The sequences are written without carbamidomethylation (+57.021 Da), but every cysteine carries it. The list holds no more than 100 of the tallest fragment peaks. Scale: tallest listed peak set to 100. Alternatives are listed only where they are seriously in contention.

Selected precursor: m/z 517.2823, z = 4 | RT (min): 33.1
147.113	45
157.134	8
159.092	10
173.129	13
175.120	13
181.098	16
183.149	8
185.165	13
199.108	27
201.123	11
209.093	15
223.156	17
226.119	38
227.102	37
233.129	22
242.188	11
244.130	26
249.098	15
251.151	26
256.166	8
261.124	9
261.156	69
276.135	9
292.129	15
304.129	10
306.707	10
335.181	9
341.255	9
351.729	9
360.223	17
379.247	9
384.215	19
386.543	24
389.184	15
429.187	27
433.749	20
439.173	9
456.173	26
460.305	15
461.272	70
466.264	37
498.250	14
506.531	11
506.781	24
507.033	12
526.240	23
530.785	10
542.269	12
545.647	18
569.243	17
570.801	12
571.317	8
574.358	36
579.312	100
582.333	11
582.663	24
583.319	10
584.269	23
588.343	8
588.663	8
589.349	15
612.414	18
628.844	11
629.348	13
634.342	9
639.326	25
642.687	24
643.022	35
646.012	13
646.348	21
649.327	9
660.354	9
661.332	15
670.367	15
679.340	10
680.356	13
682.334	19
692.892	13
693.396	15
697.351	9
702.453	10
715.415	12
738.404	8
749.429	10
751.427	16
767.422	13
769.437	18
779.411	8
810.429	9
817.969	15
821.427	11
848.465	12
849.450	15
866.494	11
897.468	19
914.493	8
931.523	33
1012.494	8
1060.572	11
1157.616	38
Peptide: [Carbamyl]-PYQHIKVPEGGDKITVNK 0.35; or PYQHIK[Carbamyl]VPEGGDKITVNK 0.30
These differ only in where the modification sits.
Neutral mass: 2065.100 Da
Matched peaks (top candidate): {"147.113": "y1", "261.156": "y2", "360.223": "y3", "461.272": "y4", "574.358": "y5", "702.453": "y6", "351.729": "y6^2", "931.523": "y9", "466.264": "y9^2", "1060.572": "y10", "530.785": "y10^2", "1157.616": "y11", "579.312": "y11^2", "386.543": "y11^3", "628.844": "y12^2", "692.892": "y13^2", "749.429": "y14^2", "817.969": "y15^2", "545.647": "y15^3", "642.687": "y17^3", "304.129": "b2", "569.243": "b4", "682.334": "b5", "810.429": "b6", "498.250": "b13^3", "244.130": "y2-NH3", "914.493": "y9-NH3", "570.801": "y11-NH3^2", "276.135": "a2", "173.129": "int(TV-CO)", "199.108": "int(PE-CO)", "201.123": "int(TV)", "209.093": "int(PE-H2O)", "223.156": "int(HI-CO)", "227.102": "int(PE)", "242.188": "int(IK)", "251.151": "int(HI)", "292.129": "int(YQ)", "341.255": "int(IKV)", "379.247": "int(HIK)", "429.187": "int(YQH)", "456.173": "int(PEGGD)", "542.269": "int(YQHI)", "584.269": "int(PEGGDK)", "629.348": "y12^2+i", "643.022": "y17^3+i", "693.396": "y13^2+i"}

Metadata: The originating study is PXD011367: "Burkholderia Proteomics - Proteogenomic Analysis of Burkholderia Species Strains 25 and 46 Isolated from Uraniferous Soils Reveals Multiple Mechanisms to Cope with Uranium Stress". The biological source of the sample is Burkholderia sp. H5.7(2011). Conditions of this sample: strain: SRS-46; genome: SAMN08567954; material: cells; treatment: untreated (no uranium); dose: 0 µM uranium; time: 1 day; medium: 4 M medium with 0.04% yeast extract. Digestion enzyme: trypsin. Note that the instrument was Q Exactive.